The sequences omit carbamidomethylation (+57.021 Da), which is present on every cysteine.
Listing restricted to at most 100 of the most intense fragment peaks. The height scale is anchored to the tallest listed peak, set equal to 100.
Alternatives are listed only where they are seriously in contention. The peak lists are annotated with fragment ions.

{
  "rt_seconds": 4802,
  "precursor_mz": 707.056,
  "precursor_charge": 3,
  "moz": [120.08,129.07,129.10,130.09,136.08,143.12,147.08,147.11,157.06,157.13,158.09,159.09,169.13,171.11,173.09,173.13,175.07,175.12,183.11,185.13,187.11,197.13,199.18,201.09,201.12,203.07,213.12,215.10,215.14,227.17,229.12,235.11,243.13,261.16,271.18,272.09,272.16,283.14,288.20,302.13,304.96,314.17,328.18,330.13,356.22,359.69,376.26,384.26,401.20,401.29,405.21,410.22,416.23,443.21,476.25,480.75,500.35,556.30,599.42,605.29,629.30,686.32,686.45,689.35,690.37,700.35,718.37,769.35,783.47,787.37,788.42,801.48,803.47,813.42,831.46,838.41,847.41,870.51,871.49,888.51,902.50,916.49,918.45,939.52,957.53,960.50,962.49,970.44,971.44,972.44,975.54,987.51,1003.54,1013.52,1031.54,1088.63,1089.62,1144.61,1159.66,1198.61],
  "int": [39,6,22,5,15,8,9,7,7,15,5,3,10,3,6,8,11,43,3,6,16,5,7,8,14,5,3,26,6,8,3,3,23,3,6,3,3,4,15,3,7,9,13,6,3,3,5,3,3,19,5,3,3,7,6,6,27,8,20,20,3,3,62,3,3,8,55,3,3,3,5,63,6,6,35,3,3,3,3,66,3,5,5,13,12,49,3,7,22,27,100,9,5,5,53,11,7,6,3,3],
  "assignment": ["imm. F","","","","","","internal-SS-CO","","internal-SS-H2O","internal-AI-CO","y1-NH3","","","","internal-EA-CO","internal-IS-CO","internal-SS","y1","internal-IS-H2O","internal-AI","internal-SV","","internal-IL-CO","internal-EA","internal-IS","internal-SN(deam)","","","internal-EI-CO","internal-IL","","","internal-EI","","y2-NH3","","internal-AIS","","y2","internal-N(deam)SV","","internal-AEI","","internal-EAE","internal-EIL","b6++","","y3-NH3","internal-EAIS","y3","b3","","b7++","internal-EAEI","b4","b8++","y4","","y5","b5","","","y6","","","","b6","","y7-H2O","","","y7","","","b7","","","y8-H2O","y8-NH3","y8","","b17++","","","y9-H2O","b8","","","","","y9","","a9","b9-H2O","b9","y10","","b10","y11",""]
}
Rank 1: KFEAEILEAISSN(deam)SVVIIR, 99%
Matched intensity: 75%; Cleavages seen: 16 of 18; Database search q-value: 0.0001; Source protein: ATP-dependent RNA helicase A (Dhx9, O70133); Position in protein: 394-412; Species: Mus musculus; Measured neutral mass: 2118.146 Da; Stretches of unproven order: K1-E3

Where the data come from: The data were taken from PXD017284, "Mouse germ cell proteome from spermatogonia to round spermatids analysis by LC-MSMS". The sample was sourced from Mus musculus. Conditions of this sample: material: male germ cells; fraction: fraction 3. Proteolysis: trypsin. Note that the data were acquired on Q Exactive HF with HCD fragmentation.